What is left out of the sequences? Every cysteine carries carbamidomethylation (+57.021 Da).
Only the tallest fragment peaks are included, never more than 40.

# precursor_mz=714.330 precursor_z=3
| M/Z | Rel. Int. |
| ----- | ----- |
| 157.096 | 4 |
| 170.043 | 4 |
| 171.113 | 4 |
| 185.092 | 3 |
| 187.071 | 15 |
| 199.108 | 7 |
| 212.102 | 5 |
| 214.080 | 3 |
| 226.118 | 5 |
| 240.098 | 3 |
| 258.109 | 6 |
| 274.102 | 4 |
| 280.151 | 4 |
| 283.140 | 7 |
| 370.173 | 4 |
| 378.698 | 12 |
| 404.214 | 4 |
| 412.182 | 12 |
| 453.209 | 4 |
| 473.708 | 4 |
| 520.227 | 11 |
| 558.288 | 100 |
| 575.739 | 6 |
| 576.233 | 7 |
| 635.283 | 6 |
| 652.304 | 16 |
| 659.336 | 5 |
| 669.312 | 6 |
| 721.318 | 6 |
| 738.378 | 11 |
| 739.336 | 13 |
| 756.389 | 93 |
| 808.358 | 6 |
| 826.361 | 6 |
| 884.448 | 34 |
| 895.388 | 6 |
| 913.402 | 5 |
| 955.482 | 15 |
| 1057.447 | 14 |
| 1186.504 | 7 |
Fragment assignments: {"558.288": "y(6)", "756.389": "y(8)", "884.448": "y(10)", "652.304": "b(7)", "955.482": "y(11)", "187.071": "int GE", "1057.447": "b(12)", "739.336": "b(8)", "378.698": "y(8)^2", "412.182": "int PGGAE", "738.378": "y(8)-H2O", "199.108": "int PT", "283.140": "int PGGA", "1186.504": "b(13)", "808.358": "b(9)-H2O", "258.109": "int GEA", "635.283": "b(7)-NH3", "826.361": "b(9)", "895.388": "b(10)-H2O", "212.102": "int PN", "913.402": "b(10)", "226.118": "int GAP", "659.336": "y(7)", "274.102": "int SGE", "453.209": "b(5)", "404.214": "y(4)", "171.113": "int PT-CO", "157.096": "a(2)", "185.092": "b(2)", "240.098": "int GEA-H2O"}
Best hit: SPGPNQASSSSGEAGAPTPGGAEK
Certainty: 0.98
PTMs: none | Elemental formula: C86H137N27O37 | Theoretical neutral mass: 2139.9669 Da | Backbone bonds with an ion: 13 of 23 | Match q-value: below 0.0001 | Observed mass: 2139.968 Da | Residues whose order the peaks leave open: S1-P2, G3-N5, Q6-A7, S11-G12, G15-A16, P19-G20, G21-K24

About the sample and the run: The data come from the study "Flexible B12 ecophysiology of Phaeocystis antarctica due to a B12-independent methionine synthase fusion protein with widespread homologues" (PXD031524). The origin of the sample is Phaeocystis antarctica. The study examines how the Antarctic haptophyte Phaeocystis antarctica responds to a matrix of iron and vitamin B12 conditions, testing whether it requires B12. Cultures were analysed by label-free shotgun proteomics with proteogenomics, which detected a B12-independent methionine synthase fusion protein (MetE-fusion). Digestion enzyme: trypsin. The data come from Q Exactive.